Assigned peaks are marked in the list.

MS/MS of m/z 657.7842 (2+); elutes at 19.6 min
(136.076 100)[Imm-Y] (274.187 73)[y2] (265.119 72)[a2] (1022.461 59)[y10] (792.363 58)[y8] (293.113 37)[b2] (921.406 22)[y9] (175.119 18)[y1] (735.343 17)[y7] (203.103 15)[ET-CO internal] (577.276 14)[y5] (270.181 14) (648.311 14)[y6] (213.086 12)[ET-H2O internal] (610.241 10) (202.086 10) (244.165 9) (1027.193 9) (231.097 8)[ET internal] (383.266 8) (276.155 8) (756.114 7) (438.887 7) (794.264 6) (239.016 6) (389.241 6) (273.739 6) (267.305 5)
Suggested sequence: YETEGSAGMDVR 0.99
Modifications: none | Formula: C53H83N15O22S | Theoretical neutral mass: 1313.5558 Da | Intensity explained: 82% | Backbone bonds with an ion: 8 of 11 | Precursor neutral mass: 1313.554 Da | Order not fixed by the main ion series: Y1-E2, G8-D10

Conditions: Digestion was done with trypsin. Acquisition: HCD on Q Exactive HF.